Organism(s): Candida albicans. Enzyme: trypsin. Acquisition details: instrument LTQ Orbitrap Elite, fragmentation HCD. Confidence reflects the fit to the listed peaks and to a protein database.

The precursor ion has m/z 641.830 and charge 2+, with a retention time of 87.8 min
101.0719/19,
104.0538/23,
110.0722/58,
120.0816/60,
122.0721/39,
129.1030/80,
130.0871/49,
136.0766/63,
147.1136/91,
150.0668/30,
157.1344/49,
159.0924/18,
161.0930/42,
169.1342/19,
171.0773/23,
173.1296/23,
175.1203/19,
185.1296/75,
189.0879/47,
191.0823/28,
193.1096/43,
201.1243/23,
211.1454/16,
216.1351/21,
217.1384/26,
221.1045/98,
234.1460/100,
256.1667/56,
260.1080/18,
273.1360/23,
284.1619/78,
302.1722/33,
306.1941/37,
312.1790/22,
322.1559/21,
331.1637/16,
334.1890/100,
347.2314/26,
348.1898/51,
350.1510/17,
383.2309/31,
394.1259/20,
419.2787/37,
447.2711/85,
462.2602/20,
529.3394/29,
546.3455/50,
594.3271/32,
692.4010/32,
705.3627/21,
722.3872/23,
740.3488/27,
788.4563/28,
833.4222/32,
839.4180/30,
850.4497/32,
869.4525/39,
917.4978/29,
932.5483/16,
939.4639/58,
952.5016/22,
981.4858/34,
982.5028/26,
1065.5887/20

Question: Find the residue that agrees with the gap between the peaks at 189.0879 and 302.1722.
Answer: A gap of 113.0843 fits leucine or isoleucine (L/I), residue mass 113.0841.

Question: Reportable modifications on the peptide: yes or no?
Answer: Modifications to report: none.

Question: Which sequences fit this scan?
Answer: TSLMQQFVNSK
Estimated probability: 99%

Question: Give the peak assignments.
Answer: 147.1136 [y1], 234.1460 [y2], 348.1898 [y3], 594.3271 [y5], 722.3872 [y6], 850.4497 [y7], 981.4858 [y8], 189.0879 [b2], 302.1722 [b3], 129.1030 [y1-H2O], 130.0871 [y1-NH3], 216.1351 [y2-H2O], 331.1637 [y3-NH3], 705.3627 [y6-NH3], 833.4222 [y7-NH3], 171.0773 [b2-H2O], 284.1619 [b3-H2O], 161.0930 [a2], 101.0719 [Imm-Q], 104.0538 [Imm-M], 120.0816 [Imm-F]

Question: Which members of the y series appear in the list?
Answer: y1, y2, y3, y5, y6, y7 and y8.

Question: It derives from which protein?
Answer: Rab family GTPase (YPT72, A0A1D8PHR9), residues 24 to 34.

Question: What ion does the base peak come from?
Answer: m/z 234.1460 is y2: the last 2 residues (SK), charge 1+.